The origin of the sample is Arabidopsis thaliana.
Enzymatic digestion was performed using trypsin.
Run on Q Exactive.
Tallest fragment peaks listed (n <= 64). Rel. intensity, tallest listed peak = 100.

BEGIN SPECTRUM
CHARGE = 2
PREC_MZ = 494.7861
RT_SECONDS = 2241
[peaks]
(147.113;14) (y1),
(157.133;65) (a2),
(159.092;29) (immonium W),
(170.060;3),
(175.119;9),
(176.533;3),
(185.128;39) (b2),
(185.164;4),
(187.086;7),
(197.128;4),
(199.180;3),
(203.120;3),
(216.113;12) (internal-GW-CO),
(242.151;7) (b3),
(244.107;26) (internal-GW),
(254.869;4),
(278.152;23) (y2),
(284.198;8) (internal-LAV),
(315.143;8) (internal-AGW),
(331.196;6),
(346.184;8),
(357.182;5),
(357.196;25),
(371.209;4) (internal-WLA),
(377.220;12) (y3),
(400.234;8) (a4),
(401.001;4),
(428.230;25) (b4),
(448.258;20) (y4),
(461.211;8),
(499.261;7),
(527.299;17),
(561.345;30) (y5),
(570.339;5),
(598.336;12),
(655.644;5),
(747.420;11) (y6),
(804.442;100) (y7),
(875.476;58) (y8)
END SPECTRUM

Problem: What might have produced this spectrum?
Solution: LAGWLAVMK
Confidence: 0.99

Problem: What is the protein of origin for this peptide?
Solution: BEACH domain-containing protein B (BCHB, F4I9T0), residues 1781 to 1789 (other genes whose proteins hold it: 4).

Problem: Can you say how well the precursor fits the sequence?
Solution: A theoretical m/z of 494.7861 puts the error at +0.1 ppm.